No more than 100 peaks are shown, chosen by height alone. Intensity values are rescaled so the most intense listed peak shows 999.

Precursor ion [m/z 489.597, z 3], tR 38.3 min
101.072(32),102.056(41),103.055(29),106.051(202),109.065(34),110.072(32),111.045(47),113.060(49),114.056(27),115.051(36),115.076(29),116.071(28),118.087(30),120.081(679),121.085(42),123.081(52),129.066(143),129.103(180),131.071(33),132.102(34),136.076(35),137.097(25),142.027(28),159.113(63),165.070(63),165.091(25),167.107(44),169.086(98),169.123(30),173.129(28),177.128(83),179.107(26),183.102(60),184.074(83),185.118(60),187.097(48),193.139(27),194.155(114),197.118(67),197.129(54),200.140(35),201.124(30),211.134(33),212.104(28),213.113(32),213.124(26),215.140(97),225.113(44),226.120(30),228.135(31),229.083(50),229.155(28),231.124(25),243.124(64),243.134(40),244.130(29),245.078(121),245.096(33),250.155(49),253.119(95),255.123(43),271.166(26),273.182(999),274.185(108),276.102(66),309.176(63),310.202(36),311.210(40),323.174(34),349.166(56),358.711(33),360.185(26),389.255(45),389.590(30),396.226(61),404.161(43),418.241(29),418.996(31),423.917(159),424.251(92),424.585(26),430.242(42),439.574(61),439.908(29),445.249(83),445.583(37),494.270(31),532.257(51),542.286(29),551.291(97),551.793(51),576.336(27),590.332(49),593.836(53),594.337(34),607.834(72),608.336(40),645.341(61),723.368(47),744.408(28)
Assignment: M[+15.9949]QQKLVDKNIFS (confidence 0.99)
Chemical formula: C64H107N17O20S
Theoretical neutral mass: 1465.7599 Da
Explained intensity: 26%
Bonds covered: 9 of 11
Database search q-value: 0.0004
Residues whose order the peaks leave open: M1-Q2, D7-K8
Fragment matches:
* 101.07 = Q immonium
* 106.05 = y1
* 120.08 = F immonium
* 121.09 = F immonium isotope
* 212.10 = b2-CH4SO
* 253.12 = y2
* 276.10 = b2
* 323.17 = b5++
* 404.16 = b3
* 494.27 = b8++
* 532.26 = b4
* 542.29 = b9-H2O++
* 551.29 = b9++
* 551.79 = b9++ isotope
* 590.33 = y5-H2O
* 607.83 = b10++
* 608.34 = b10++ isotope
* 645.34 = b5
* 723.37 = y6
* 744.41 = b6

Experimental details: The sample derives from Mus musculus. Experimental condition: material: brain; strain: C57BL/KS; genotype: Lepr db/+; health: lean control; time: age 15 weeks. The peptides were measured without protease digestion. Peptides were fragmented with HCD.